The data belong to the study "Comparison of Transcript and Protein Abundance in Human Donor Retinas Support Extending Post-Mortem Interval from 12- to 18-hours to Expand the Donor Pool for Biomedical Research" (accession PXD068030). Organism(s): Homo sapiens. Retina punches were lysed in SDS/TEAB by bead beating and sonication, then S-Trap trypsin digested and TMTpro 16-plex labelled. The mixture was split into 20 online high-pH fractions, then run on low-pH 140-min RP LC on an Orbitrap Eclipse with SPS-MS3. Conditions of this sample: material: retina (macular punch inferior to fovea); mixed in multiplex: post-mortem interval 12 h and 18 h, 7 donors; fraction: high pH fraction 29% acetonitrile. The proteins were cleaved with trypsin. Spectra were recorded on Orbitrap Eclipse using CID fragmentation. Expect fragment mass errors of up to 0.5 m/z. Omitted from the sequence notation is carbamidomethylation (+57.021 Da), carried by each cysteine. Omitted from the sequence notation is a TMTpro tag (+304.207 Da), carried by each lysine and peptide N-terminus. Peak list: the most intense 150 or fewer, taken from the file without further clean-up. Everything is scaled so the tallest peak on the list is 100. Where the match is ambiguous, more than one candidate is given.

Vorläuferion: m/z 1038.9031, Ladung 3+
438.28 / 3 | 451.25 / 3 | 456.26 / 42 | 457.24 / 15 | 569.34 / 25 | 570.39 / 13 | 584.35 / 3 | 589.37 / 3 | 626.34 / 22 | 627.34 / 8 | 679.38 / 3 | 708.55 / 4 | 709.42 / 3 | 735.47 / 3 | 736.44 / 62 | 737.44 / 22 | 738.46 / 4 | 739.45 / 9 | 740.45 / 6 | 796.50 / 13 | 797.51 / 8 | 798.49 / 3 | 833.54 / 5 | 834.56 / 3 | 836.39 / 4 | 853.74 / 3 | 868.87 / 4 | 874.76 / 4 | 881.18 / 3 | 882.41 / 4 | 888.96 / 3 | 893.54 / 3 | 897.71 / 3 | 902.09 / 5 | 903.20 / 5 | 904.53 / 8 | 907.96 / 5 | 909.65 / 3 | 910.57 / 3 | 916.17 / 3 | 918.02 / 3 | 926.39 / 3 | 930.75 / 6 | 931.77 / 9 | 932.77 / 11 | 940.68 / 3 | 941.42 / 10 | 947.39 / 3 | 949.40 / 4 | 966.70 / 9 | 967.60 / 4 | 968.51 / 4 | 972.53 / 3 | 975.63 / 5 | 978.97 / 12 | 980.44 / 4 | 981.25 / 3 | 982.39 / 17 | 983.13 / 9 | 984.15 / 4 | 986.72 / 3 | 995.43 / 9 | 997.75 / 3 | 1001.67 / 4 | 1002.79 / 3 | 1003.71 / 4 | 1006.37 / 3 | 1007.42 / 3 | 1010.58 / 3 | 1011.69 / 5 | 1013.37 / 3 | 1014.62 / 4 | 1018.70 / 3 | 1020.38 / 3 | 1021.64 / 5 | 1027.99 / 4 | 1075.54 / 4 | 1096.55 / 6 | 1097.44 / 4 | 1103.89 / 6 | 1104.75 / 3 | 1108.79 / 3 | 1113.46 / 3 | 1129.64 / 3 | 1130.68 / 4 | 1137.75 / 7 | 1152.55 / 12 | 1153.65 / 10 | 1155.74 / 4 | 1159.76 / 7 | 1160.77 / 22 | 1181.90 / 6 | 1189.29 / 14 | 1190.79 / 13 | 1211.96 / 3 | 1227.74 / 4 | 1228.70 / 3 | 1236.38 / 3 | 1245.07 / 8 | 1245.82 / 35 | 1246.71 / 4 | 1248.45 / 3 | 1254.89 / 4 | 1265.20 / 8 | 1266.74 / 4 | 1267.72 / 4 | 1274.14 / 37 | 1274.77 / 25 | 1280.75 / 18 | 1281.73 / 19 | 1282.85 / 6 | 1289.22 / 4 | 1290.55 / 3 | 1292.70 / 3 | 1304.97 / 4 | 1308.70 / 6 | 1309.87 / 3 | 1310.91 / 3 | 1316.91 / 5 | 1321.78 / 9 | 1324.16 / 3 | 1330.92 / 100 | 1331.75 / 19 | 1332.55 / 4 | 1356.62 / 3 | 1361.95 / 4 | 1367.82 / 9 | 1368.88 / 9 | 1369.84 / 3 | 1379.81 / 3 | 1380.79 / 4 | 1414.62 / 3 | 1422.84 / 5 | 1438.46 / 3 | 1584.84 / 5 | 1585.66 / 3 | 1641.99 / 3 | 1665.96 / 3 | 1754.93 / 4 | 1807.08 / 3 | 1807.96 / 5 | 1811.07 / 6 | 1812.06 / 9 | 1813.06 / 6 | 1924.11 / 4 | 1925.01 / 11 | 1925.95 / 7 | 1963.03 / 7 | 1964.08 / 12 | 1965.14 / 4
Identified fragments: 438.28 y4-H2O+, 456.26 y4+, 457.24 y4+ isotope, 569.34 y5+, 589.37 b4+, 626.34 y6+, 627.34 y6+ isotope, 736.44 b5+, 737.44 b5+ isotope, 739.45 y7+, 796.50 y8+, 797.51 y8+ isotope, 833.54 b6+, 834.56 b6+ isotope, 909.65 y9+, 918.02 y20++, 932.77 b18++, 966.70 y10+, 982.39 b19++, 1152.55 y12+, 1153.65 y12+ isotope, 1245.07 b25++, 1274.14 b26++, 1280.75 b11+, 1308.70 y14+, 1309.87 y14+ isotope, 1367.82 b12+, 1368.88 b12+ isotope, 1379.81 y15+, 1963.03 b19+
Proposed peptide: GLGGFPPPPGVSPAEAAGVGEGLGLGLPSPR - confident, 99%
Elemental formula: C135[13C]7H225N35[15N]2O41 | Bonds covered: 16 of 30 | Protein's organism: Homo sapiens | Measured neutral mass: 3113.687 Da | Specificity: one end was not made by the enzyme | Residues the ladder does not order: G1-G4, P7-V11, P13-A16, G20-E21, P28-R31